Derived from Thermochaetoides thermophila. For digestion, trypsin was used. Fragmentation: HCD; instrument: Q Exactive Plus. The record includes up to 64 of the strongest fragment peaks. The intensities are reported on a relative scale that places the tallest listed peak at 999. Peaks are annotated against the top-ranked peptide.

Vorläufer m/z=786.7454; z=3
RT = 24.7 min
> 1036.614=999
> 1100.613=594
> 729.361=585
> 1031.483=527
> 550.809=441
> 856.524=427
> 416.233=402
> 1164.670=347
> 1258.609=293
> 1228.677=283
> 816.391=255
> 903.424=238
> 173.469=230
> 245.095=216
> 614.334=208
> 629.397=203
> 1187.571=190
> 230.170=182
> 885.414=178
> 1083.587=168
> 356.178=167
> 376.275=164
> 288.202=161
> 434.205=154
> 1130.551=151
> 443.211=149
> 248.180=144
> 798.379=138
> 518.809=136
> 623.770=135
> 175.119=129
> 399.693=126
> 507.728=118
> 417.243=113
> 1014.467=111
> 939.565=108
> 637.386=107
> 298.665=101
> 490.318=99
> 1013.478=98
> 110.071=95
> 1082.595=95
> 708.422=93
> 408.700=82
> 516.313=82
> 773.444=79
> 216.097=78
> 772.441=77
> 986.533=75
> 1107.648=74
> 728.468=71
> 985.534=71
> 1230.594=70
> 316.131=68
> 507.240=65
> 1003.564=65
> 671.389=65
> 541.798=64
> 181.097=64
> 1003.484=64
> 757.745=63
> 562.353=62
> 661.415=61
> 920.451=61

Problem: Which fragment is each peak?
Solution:
- y1+, 175.119
- y2+, 288.202
- y3+, 417.243
- y4+, 516.313
- y5+, 629.397
- y6+, 728.468
- y8+, 856.524
- y9+, 1003.564
- y10+, 1100.613
- y10++, 550.809
- y12+, 1228.677
- b2+, 416.233
- b4+, 614.334
- b5+, 729.361
- b6+, 816.391
- b7+, 903.424
- b8+, 1031.483
- b9+, 1130.551
- b10+, 1187.571
- b11+, 1258.609
- y9-CH4SO+, 939.565
- y9-NH3+, 986.533
- y10-CH4SO+, 1036.614
- y10-H2O+, 1082.595
- y10-NH3+, 1083.587
- y10-CH4SO++, 518.809
- y10-H2O++, 541.798
- y11-CH4SO+, 1107.648
- y12-CH4SO+, 1164.670
- b6-H2O+, 798.379
- b7-H2O+, 885.414
- b8-H2O+, 1013.478
- a8+, 1003.484
- SQ internal, 216.097
- PM(ox) internal, 245.095
- APM(ox) internal, 316.131
- cleaved tag, 230.170

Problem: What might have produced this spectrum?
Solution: (tmt)-ADPTDSSQVGAPM(ox)AGVLVELR
Reliability: 99%

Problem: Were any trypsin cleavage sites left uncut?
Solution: None.

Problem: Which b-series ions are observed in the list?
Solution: b2, b4, b5, b6, b7, b8, b9, b10 and b11.

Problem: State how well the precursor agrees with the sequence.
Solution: The calculated m/z comes out at 786.7439, for an error of +1.9 ppm.